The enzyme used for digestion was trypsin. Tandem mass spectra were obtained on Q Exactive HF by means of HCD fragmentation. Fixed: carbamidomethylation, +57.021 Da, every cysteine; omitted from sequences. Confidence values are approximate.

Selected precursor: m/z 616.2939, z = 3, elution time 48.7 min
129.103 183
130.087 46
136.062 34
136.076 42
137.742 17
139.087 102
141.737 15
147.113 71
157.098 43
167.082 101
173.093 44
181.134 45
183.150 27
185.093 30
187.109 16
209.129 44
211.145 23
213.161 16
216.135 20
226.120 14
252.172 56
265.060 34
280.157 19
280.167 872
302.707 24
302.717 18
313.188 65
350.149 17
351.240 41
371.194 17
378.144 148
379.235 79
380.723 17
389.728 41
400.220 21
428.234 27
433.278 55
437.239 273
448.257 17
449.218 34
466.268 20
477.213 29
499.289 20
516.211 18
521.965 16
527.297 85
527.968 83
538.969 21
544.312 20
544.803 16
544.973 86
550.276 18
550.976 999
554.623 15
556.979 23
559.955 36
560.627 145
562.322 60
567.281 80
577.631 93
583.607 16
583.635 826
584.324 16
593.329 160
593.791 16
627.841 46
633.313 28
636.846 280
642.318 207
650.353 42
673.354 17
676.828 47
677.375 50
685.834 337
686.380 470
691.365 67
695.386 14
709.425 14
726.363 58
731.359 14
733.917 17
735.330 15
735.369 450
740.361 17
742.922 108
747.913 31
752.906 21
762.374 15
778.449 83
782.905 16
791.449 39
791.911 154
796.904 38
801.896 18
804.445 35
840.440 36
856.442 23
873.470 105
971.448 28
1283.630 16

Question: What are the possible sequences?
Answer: S[Phospho]PLVSPSKS[Phospho]LEEGTKK
Confidence: confident, 99%

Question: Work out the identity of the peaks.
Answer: 147.113 (y1 +K) | 433.278 (y4 +GTK) | 562.322 (y5 +E) | 691.365 (y6 +E) | 804.445 (y7 +L) | 971.448 (y8 +S[Phospho]) | 550.276 (y9^2 +K) | 593.791 (y10^2 +S) | 1283.630 (y11 +P) | 642.318 (y11^2) | 685.834 (y12^2 +S) | 735.369 (y13^2 +V) | 791.911 (y14^2 +L) | 840.440 (y15^2 +P) | 560.627 (y15^3) | 265.060 (b2 +S[Phospho]P) | 378.144 (b3 +L) | 477.213 (b4 +V) | 129.103 (y1-H2O) | 130.087 (y1-NH3) | 544.312 (y5-H2O) | 673.354 (y6-H2O) | 873.470 (y8-H3PO4) | 437.239 (y8-H3PO4^2) | 544.803 (y10-H3PO4^2) | 593.329 (y11-H3PO4^2) | 633.313 (y11-H2O^2) | 636.846 (y12-H3PO4^2) | 676.828 (y12-H2O^2) | 686.380 (y13-H3PO4^2) | 726.363 (y13-H2O^2) | 742.922 (y14-H3PO4^2) | 782.905 (y14-H2O^2) | 791.449 (y15-H3PO4^2) | 167.082 (b2-H3PO4) | 280.167 (b3-H3PO4) | 379.235 (b4-H3PO4) | 466.268 (b5-H3PO4) | 650.353 (b7-H3PO4) | 778.449 (b8-H3PO4) | 389.728 (b8-H3PO4^2) | 801.896 (b15-H3PO4^2) | 350.149 (a3) | 449.218 (a4) | 583.635 (precursor-H3PO4^3) | 157.098 (internal-SP-CO) | 183.150 (internal-PL-CO) | 185.093 (internal-SP) | 187.109 (internal-VS) | 211.145 (internal-PL) | 213.161 (internal-LV) | 216.135 (internal-SK) | 313.188 (internal-PSK) | 371.194 (internal-VSPS) | 400.220 (internal-SPSK)